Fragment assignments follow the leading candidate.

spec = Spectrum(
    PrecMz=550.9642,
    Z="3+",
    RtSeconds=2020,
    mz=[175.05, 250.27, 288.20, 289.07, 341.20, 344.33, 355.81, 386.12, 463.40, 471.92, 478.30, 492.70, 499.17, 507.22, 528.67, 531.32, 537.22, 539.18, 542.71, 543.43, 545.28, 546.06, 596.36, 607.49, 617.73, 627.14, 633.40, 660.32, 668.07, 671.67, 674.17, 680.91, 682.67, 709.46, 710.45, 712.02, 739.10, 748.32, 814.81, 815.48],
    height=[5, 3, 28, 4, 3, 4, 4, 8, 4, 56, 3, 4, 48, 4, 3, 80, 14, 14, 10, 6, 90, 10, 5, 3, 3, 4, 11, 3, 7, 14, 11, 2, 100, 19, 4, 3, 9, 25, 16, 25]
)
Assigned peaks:
175.05 y1 +R
288.20 y2 +I
545.28 y4 +QE
471.92 y7++ +VFE[Cation:Na]
633.40 y10++ +PPE
386.12 b1 +[TMT6plex]-R
709.46 b4 +PPE
478.30 b6++ +VF
617.73 b8++ +E[Cation:Na]Q
682.67 b9++ +E
739.10 b10++ +I
710.45 b4 13C
Matches:
* [TMT6plex]-RPPEVFEQEIR + a sodium ion in place of a proton (+21.982 Da) (site open) 0.90
Observed mass: 1649.871 Da

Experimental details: Organisms in this study: Homo sapiens and Mus musculus. Sample conditions: material: sorted blood reticulocytes; method: TMT multiplexed, SPS-MS3 with FAIMS; fraction: BPRP fraction 10. Proteolytic enzyme: trypsin. Fragmented using CID. MS2 resolution: low (0.5 m/z tolerance).